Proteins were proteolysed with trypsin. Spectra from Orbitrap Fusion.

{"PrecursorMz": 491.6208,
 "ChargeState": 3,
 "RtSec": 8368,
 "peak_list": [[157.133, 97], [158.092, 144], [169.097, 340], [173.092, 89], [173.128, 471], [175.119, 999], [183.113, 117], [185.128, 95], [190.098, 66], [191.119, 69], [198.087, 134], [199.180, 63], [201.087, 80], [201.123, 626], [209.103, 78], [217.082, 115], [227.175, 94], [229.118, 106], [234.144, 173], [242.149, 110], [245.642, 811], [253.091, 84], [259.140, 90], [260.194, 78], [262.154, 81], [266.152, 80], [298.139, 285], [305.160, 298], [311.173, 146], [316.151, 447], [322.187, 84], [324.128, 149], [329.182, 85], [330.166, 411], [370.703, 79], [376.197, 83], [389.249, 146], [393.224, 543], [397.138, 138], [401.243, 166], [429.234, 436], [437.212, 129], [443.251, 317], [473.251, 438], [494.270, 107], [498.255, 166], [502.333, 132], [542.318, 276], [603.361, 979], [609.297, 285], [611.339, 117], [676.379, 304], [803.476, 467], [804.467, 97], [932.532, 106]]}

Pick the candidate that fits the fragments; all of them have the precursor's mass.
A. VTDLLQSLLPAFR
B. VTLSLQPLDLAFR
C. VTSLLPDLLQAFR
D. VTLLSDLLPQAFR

Option A. Matched fragment ions of the b and y series: 10 for A, 6 for B, 5 for C and 4 for D.

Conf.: confident, 99%
Fragment annotation: 158.092 is y1-NH3 | 169.097 is PA internal | 173.128 is a2 | 175.119 is y1 | 183.113 is b2-H2O | 199.180 is LL-CO internal | 201.123 is b2 | 217.082 is TD internal | 227.175 is LL internal | 229.118 is DL internal | 242.149 is LQ internal | 245.642 is y4 2+ | 298.139 is b3-H2O | 305.160 is y2-NH3 | 311.173 is LQS-H2O internal | 316.151 is b3 | 322.187 is y2 | 329.182 is LQS internal | 330.166 is TDL internal | 376.197 is y3-NH3 | 393.224 is y3 | 429.234 is b4 | 443.251 is TDLL internal | 473.251 is y4-NH3 | 542.318 is b5 | 603.361 is y5 | 803.476 is y7